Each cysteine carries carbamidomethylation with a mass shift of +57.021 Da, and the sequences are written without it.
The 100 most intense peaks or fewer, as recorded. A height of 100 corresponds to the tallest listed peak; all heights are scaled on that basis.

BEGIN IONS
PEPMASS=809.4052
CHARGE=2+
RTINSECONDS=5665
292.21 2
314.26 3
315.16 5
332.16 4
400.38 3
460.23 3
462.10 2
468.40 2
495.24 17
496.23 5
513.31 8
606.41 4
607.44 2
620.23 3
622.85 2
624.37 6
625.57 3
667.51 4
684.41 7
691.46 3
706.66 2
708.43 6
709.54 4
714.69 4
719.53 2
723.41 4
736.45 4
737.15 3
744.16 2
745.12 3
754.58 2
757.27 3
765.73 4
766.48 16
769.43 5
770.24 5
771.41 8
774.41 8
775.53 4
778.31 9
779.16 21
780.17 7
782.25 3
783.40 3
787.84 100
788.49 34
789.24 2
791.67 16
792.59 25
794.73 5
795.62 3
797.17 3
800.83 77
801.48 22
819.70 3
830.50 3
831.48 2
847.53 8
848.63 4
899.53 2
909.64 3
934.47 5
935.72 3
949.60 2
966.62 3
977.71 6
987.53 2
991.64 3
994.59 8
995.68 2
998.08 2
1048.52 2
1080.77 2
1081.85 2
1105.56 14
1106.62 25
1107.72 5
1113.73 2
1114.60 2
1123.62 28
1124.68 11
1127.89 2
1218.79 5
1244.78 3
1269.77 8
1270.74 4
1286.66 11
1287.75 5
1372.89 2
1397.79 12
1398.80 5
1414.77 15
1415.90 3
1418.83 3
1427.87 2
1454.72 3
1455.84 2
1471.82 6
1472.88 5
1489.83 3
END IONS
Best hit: [Carbamyl]-RSLIGNYFEYQGK
Match probability: 0.85
Other contenders: none of these 0.15
Calculated mass: 1616.7947 Da; Mass error: +0.7 ppm; Intensity explained: 43%; Bond coverage: 11 of 12; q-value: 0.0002; Measured neutral mass: 1616.796 Da; Order taken from the database: S2-L3
Peak labels: parent-H2O++ 800.83, b9+ 1123.62, b9-NH3+ 1106.62, y4+ 495.24, b11+ 1414.77, y9+ 1105.56, b11-NH3+ 1397.79, b9+ isotope 1124.68, b10+ 1286.66, b8+ 994.59, b4+ 513.31, b7+ 847.53, y6+ 771.41, b6+ 684.41, b12+ 1471.82, y5+ 624.37, y4+ isotope 496.23, y7+ 934.47, b10+ isotope 1287.75, b12+ isotope 1472.88, b9-NH3+ isotope 1107.72, b11-NH3+ isotope 1398.80, y5-H2O+ 606.41, y3+ 332.16, b7+ isotope 848.63, y12+ 1418.83, y3-H2O+ 314.26, b3+ 400.38, b12-NH3+ 1454.72, b11+ isotope 1415.90, b7-NH3+ 830.50, y5+ isotope 625.57, y8+ 1048.52, b8+ isotope 995.68, b12-NH3+ isotope 1455.84, y5-H2O+ isotope 607.44

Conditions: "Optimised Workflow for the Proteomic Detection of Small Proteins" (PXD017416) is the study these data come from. This sample is of Bacillus subtilis subsp. subtilis str. 168 origin. Conditions of this sample: strain: 168 trp+; material: cells; extract: Lys-C digest; method: LTQ Orbitrap Elite, CID. Frag. method: CID. Low-resolution MS/MS; allow 0.5 m/z on fragment masses.